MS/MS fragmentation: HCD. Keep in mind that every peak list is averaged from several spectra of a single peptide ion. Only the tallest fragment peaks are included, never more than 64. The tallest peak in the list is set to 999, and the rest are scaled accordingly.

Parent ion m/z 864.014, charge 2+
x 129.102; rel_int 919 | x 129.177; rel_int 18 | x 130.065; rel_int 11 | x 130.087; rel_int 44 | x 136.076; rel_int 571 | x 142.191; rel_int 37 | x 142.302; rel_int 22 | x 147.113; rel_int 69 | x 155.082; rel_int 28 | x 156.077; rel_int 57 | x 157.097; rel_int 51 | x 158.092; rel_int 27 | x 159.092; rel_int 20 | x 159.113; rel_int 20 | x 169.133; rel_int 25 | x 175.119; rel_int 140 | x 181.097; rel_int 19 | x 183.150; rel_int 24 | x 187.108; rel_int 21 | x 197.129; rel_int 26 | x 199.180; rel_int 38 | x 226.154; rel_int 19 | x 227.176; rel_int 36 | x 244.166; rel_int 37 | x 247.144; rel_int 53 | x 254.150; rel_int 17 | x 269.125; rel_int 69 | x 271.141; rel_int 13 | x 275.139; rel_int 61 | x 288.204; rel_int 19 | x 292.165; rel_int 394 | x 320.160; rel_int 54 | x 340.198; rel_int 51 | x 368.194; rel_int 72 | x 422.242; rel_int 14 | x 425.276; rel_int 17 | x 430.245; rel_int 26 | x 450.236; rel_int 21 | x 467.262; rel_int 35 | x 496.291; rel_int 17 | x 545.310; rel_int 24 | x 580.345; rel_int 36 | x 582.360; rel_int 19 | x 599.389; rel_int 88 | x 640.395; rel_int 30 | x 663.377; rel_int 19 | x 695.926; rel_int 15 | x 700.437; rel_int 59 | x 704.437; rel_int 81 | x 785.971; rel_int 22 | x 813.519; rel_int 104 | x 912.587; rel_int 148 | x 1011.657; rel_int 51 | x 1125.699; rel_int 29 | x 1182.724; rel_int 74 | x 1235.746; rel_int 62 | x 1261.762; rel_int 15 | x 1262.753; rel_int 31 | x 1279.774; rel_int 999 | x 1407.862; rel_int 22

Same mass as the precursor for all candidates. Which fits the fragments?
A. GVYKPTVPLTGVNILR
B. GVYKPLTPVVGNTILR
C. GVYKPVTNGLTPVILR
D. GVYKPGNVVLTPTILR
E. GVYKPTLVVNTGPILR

Candidate D: GVYKPGNVVLTPTILR. b and y ions that find a matching peak: 11 for A, 11 for B, 12 for C, 17 for D and 11 for E.

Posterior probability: 0.99
Peak annotations: {"175.119": "y1", "288.204": "y2", "599.389": "y5", "700.437": "y6", "813.519": "y7", "912.587": "y8", "1011.657": "y9", "1125.699": "y10", "1182.724": "y11", "1279.774": "y12", "640.395": "y12²⁺", "1407.862": "y13", "704.437": "y13²⁺", "785.971": "y14²⁺", "157.097": "b2", "320.160": "b3", "545.310": "b5", "158.092": "y1-NH3", "582.360": "y5-NH3", "1261.762": "y12-H2O", "1262.753": "y12-NH3", "695.926": "y13-NH3²⁺", "430.245": "b4-H2O", "129.102": "a2", "292.165": "a3", "155.082": "int PG", "199.180": "int IL-CO", "226.154": "int KP", "227.176": "int IL", "269.125": "int PGN", "271.141": "int GNV", "368.194": "int PGNV", "425.276": "int PTIL", "467.262": "int PGNVV", "580.345": "int PGNVVL", "136.076": "immonium Y"}